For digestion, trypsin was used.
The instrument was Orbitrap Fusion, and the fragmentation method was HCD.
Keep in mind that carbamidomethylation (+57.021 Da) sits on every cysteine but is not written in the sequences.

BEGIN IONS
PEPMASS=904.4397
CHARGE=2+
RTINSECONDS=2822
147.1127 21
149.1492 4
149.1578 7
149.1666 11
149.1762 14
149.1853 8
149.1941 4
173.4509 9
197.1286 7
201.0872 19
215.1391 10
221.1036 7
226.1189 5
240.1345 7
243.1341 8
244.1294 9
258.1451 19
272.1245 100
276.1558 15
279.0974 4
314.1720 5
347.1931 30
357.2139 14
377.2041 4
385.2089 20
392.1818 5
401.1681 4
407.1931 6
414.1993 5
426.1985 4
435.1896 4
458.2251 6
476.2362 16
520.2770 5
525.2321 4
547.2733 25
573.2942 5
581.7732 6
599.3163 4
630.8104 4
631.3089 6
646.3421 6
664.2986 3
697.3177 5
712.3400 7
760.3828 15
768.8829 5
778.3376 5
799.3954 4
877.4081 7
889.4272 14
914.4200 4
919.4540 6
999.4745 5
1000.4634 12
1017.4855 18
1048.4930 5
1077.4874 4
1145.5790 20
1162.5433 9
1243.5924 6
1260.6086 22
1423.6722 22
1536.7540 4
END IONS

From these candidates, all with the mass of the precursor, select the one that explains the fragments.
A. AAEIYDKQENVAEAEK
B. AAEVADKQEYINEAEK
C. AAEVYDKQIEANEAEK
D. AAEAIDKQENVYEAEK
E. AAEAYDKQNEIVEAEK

Pick A, AAEIYDKQENVAEAEK. How many b and y ions does each candidate match? 24 for A, 7 for B, 7 for C, 7 for D and 8 for E.

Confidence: 0.99
Interpreted peaks: 147.11 [y1+ +K]; 276.16 [y2+ +E]; 347.19 [y3+ +A]; 476.24 [y4+ +E]; 547.27 [y5+ +A]; 646.34 [y6+ +V]; 760.38 [y7+ +N]; 889.43 [y8+ +E]; 1017.49 [y9+ +Q]; 1145.58 [y10+ +K]; 573.29 [y10++]; 1260.61 [y11+ +D]; 630.81 [y11++]; 1423.67 [y12+ +Y]; 712.34 [y12++]; 1536.75 [y13+ +I]; 768.88 [y13++]; 272.12 [b3+ +AAE]; 385.21 [b4+ +I]; 919.45 [b8+]; 1048.49 [b9+ +E]; 1162.54 [b10+ +N]; 581.77 [b10++]; 631.31 [b11++ +V]; 258.15 [y2-H2O+]; 458.23 [y4-H2O+]; 999.47 [y9-H2O+]; 1000.46 [y9-NH3+]; 1243.59 [b11-H2O+]; 244.13 [a3+]; 357.21 [a4+]; 201.09 [internal-AE]; 215.14 [internal-EI-CO]; 243.13 [internal-EI]; 279.10 [internal-YD]; 314.17 [internal-AEI]; 392.18 [internal-IYD]; 401.17 [internal-AEAE]; 407.19 [internal-YDK]; 414.20 [internal-ENVA]; 520.28 [internal-IYDK]